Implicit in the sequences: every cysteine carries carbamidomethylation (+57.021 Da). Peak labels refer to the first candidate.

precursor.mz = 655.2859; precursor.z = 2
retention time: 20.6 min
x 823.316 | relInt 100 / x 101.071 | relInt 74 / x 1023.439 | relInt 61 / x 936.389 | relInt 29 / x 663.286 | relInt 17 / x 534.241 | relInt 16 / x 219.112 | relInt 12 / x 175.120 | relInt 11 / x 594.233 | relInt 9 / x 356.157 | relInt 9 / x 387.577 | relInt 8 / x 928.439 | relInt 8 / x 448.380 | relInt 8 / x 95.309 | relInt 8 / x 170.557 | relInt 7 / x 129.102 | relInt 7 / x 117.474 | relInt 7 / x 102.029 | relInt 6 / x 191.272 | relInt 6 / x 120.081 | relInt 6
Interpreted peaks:
* 175.120 = y1 +R
* 534.241 = y4 +NNM
* 663.286 = y5 +E
* 823.316 = y6 +C
* 936.389 = y7 +I
* 1023.439 = y8 +S
* 356.157 = b4-H2O
* 101.071 = immonium Q
Best candidate: ASQSICENNMR
ID confidence: 99%
PTMs: only the fixed ones
Molecular formula: C49H84N18O20S2
Bond coverage: 6 of 10
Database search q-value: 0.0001
Source protein: Putative exportin 1 (TGGT1_249530, S7V0R9)
Location: 156-166
Taxon: Toxoplasma gondii

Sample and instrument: This one is from Toxoplasma gondii GT1. The proteins were cleaved with trypsin. Source instrument: Q Exactive Plus.